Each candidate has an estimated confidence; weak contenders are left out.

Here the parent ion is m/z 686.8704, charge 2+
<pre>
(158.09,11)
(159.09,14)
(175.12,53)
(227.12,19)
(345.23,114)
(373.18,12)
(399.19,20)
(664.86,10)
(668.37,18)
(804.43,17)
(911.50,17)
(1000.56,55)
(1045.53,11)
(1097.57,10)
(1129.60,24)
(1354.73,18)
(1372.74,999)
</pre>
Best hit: SREPVTLGAWTR (secure, 99%)
Calculated mass: 1371.7259 Da; Precursor mass error: +0.3 ppm; Matched intensity: 87%; Cleavages seen: 6 of 11; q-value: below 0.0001; Measured neutral mass: 1371.726 Da; Order taken from the database: S1-R2, P4-V5, T6-A9
Peak annotations: y(1)-NH3 at 158.09 | imm(W) at 159.09 | y(1) at 175.12 | b(2)-NH3 at 227.12 | b(3) at 373.18 | y(7) at 804.43 | b(9) at 911.50 | y(9) at 1000.56 | b(10) at 1097.57 | y(10) at 1129.60 | p at 1372.74

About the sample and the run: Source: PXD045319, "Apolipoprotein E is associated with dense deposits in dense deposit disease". Sample: Homo sapiens. Sample conditions: material: laser-microdissected glomeruli (FFPE kidney biopsy); clinical group: C3 glomerulonephritis. Protein digestion was performed with trypsin.